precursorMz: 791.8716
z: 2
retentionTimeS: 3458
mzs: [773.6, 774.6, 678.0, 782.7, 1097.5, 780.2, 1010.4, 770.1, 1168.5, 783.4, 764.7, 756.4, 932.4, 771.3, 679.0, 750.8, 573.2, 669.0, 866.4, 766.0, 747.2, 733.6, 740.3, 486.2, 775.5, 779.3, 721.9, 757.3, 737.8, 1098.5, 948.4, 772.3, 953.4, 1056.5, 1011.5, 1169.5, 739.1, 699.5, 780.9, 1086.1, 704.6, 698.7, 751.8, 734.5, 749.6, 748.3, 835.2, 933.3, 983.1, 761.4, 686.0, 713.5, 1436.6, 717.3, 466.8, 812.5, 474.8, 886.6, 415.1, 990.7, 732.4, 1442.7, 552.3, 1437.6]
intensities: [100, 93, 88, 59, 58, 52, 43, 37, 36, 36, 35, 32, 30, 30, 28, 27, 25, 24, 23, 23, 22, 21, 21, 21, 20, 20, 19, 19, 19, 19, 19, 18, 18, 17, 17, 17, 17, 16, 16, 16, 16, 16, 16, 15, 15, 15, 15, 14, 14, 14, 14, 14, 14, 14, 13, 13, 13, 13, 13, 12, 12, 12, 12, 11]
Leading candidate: DIWASGSANEEYLK
ID confidence: 99%
Next best: none
Mass error: -1.6 ppm; Matched intensity: 31%; Backbone bonds with an ion: 8 of 13; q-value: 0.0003; Stretches of unproven order: D1-I2, A8-E10, E11-L13
Explained peaks: 678.0 (y12 2+); 782.7 (p-H2O 2+); 1097.5 (y10); 1010.4 (y9); 1168.5 (y11); 573.2 (b5); 866.4 (y7); 486.2 (b4); 1098.5 (y10 13C); 953.4 (y8); 1011.5 (y9 13C); 1169.5 (y11 13C); 1436.6 (b13); 717.3 (b7); 415.1 (b3); 552.3 (y4); 1437.6 (b13 13C)

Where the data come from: The digesting enzyme was trypsin. These are CID spectra. Fragment tolerance: 0.5 m/z.